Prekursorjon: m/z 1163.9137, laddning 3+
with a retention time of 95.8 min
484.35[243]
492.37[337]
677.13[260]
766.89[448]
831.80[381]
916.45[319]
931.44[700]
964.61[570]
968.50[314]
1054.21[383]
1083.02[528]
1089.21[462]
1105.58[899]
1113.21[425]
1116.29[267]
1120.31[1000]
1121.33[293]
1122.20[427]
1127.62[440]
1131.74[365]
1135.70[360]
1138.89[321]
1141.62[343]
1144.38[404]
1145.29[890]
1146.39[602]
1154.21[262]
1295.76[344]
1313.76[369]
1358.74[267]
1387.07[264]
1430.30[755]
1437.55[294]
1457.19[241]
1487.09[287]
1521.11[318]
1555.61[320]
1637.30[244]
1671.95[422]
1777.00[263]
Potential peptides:
#1 VGDTVSIEDGQLVQGTIDEDAVGAFGGEIVDALAK with an M+1 precursor (confidence 25%)
#2 VGDTVSIEDGQLVQ(deam)GTIDEDAVGAFGGEIVDALAK (confidence 20%)
A deamidated peptide is hard to tell from a heavier isotope of the unmodified one.
Peak annotations for the first candidate:
484.35[243] (?)
492.37[337] (?)
677.13[260] (?)
766.89[448] (y16^2+)
831.80[381] (y17^2+)
916.45[319] (b9)
931.44[700] (?)
964.61[570] (?)
968.50[314] (?)
1054.21[383] (?)
1083.02[528] (?)
1089.21[462] (?)
1105.58[899] (?)
1113.21[425] (?)
1116.29[267] (?)
1120.31[1000] (?)
1121.33[293] (?)
1122.20[427] (?)
1127.62[440] (?)
1131.74[365] (?)
1135.70[360] (?)
1138.89[321] (?)
1141.62[343] (?)
1144.38[404] (?)
1145.29[890] (?)
1146.39[602] (?)
1154.21[262] (?)
1295.76[344] (?)
1313.76[369] (b13)
1358.74[267] (?)
1387.07[264] (?)
1430.30[755] (?)
1437.55[294] (b29^2+)
1457.19[241] (y29-NH3^2+ or y29-H2O^2+)
1487.09[287] (b30^2+)
1521.11[318] (?)
1555.61[320] (?)
1637.30[244] (?)
1671.95[422] (b34^2+)
1777.00[263] (y18)

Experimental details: Source organism: Haloferax volcanii. The protease here was trypsin. MS instrument: LTQ Orbitrap Velos | fragmentation: CID. The fragment scans are low resolution (about ±0.5 m/z).